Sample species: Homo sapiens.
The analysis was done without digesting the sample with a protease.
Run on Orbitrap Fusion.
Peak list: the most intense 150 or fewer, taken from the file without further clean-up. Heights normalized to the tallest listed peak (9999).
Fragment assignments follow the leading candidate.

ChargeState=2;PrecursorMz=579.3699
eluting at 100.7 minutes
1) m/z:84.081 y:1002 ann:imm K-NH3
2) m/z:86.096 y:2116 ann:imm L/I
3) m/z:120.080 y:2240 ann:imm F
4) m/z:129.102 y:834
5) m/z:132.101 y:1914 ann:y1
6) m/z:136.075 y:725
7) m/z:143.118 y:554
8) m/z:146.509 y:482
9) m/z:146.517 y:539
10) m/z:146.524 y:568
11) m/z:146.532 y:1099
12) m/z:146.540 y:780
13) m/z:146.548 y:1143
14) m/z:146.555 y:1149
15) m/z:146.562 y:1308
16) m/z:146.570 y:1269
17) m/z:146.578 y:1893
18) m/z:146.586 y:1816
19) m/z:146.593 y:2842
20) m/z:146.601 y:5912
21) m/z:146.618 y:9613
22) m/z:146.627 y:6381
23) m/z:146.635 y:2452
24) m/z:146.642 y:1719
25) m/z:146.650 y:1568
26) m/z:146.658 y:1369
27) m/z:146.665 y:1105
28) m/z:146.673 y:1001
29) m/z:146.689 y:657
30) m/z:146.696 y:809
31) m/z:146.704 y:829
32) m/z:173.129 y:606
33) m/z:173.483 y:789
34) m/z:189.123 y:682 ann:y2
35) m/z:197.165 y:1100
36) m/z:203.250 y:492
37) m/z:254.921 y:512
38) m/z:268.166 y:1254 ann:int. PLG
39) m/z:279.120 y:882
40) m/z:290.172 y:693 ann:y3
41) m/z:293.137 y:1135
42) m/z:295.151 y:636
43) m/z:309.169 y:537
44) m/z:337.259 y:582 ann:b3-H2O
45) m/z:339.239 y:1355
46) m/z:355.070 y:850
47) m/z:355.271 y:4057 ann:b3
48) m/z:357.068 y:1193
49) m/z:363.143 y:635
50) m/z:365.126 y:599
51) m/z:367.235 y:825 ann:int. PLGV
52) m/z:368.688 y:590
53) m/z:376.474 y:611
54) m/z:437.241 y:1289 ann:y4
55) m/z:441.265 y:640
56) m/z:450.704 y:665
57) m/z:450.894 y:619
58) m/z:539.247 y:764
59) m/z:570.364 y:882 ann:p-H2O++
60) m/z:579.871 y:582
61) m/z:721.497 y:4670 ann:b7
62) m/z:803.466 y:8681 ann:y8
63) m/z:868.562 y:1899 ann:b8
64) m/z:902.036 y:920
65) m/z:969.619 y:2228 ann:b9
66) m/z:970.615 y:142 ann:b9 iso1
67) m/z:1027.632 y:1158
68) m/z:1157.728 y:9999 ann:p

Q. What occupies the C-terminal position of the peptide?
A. L/I, leucine or isoleucine.

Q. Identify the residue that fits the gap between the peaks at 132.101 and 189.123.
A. The difference is 57.022, which corresponds to glycine (G), residue mass 57.021.

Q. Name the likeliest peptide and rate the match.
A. KLIPLGVFTGL
Confidence: 99%

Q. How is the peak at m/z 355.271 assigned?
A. The signal at m/z 355.271 is annotated b3: the first 3 residues (KLI), charge 1+.

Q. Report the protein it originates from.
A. Leucine-rich repeat and immunoglobulin-like domain-containing nogo receptor-interacting protein 1 (LINGO1, Q96FE5), residues 132 to 142.

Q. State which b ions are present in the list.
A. b3, b7, b8 and b9.

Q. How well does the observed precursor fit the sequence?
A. Compared with the calculated m/z (579.3683), the error amounts to +2.8 ppm.